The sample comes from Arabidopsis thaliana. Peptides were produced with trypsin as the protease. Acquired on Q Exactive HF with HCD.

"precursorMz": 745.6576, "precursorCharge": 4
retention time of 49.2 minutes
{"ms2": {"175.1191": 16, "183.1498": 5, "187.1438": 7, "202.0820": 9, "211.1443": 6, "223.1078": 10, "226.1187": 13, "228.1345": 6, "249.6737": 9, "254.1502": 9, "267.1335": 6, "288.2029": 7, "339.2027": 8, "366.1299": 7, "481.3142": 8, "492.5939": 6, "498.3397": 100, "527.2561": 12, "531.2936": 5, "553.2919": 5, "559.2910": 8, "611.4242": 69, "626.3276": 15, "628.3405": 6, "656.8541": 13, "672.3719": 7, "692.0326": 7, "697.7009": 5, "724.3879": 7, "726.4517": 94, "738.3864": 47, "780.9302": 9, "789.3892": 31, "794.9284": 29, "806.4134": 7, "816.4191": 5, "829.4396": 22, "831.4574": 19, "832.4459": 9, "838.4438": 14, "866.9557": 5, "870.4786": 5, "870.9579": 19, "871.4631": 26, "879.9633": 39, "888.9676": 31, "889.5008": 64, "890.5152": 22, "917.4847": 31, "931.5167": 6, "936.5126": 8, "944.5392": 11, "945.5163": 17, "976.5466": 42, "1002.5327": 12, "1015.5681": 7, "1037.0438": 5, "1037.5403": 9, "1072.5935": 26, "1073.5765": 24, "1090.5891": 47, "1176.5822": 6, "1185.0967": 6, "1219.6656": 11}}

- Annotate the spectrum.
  [(175.1191, "y1 +R"), (288.2029, "y2 +L"), (498.3397, "y4 +PI"), (249.6737, "y4++"), (611.4242, "y5 +L"), (726.4517, "y6 +D"), (976.5466, "y8 +SY"), (1090.5891, "y9 +N"), (527.2561, "b5"), (626.3276, "b6 +V"), (789.3892, "b7 +Y"), (917.4847, "b8 +K"), (628.3405, "b11++ +PQL"), (656.8541, "b12++ +G"), (738.3864, "b13++ +Y"), (492.5939, "b13+++"), (794.9284, "b14++ +I"), (838.4438, "b15++ +S"), (888.9676, "b16++ +T"), (945.5163, "b17++ +L"), (1002.5327, "b18++ +N"), (697.7009, "b19+++ +S"), (1185.0967, "b21++ +YD"), (481.3142, "y4-NH3"), (829.4396, "b15-H2O++"), (879.9633, "b16-H2O++"), (936.5126, "b17-H2O++"), (1037.0438, "b19-H2O++"), (1037.5403, "b19-NH3++"), (1176.5822, "b21-NH3++"), (183.1498, "LP-CO internal"), (202.0820, "NS internal"), (211.1443, "LP internal"), (226.1187, "PQ internal"), (228.1345, "LN internal"), (339.2027, "PQL internal"), (366.1299, "SYD internal"), (559.2910, "PQLGY internal"), (672.3719, "PQLGYI internal")]

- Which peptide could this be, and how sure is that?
    PSRADVYKPQLGYISTLNSYDLPILR (99%)

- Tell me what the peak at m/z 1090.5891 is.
  m/z 1090.5891 is identified as y9, representing the last 9 residues (NSYDLPILR), charge 1+.

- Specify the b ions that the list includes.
  b5, b6, b7, b8, b11, b12, b13, b14, b15, b16, b17, b18, b19 and b21.